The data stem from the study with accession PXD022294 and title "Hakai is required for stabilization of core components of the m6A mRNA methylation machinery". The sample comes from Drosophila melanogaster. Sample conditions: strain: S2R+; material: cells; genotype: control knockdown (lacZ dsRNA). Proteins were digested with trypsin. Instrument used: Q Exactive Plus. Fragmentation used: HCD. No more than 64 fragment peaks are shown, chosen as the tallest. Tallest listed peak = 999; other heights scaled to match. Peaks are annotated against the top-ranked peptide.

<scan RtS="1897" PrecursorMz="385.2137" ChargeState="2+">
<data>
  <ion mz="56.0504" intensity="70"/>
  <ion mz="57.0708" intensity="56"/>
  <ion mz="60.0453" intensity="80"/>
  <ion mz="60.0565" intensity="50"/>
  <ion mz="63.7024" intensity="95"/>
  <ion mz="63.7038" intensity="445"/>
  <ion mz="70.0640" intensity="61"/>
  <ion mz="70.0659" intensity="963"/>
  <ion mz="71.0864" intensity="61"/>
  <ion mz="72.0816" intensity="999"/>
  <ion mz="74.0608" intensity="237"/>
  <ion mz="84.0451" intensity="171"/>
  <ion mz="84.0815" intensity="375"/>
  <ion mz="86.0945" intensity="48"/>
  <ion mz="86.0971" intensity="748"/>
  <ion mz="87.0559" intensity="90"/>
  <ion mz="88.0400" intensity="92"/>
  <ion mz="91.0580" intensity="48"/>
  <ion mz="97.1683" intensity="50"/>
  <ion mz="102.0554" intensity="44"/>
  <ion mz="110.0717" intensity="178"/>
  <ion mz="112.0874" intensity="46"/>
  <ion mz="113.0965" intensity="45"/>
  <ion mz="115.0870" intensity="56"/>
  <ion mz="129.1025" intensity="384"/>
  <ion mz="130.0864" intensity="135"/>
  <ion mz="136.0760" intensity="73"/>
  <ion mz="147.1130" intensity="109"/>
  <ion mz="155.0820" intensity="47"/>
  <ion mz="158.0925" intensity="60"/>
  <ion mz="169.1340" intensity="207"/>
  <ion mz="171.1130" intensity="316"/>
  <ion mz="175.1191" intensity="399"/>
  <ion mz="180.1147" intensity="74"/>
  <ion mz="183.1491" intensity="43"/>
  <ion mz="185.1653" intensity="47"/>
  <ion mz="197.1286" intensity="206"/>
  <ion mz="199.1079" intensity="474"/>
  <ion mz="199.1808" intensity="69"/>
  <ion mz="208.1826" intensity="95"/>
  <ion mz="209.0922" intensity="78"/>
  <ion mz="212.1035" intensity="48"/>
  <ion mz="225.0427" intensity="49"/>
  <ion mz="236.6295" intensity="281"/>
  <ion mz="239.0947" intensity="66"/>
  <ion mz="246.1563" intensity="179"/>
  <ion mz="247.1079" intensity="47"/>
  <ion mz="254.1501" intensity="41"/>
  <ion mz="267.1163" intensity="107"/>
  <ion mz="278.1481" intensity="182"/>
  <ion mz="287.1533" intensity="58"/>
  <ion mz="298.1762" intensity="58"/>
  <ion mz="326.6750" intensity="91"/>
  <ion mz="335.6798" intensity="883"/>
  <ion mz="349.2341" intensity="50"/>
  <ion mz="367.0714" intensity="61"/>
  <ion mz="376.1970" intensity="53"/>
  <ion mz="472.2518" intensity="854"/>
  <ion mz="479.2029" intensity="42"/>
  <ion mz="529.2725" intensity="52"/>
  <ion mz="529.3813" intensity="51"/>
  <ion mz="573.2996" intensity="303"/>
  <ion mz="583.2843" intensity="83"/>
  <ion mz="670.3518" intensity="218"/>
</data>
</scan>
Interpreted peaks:
y(1)	175.1191
y(2)	246.1563
y(4)	472.2518
y(4)^2+	236.6295
y(5)	573.2996
y(5)^2+	287.1533
y(6)	670.3518
y(6)^2+	335.6798
b(2)	197.1286
b(3)	298.1762
y(1)-17	158.0925
y(5)-18^2+	278.1481
y(6)-18^2+	326.6750
a(2)	169.1340
PT-28 internal	171.1130
PT internal	199.1079
imm. P	70.0659
imm. V	72.0816
imm. T	74.0608
imm. E-18	84.0451
imm. E	102.0554
imm. R-17	112.0874
Sequence: VPTPEAR
Confidence: fairly high
Mods: none | Molecular formula: C33H56N10O11 | Monoisotopic mass: 768.4130 Da | Precursor mass error: -0.2 ppm | Intensity explained: 61% | Protein: HECT-type E3 ubiquitin transferase (HUWE1, X2JF73) | Residues: 1235-1241 | Organism: Drosophila melanogaster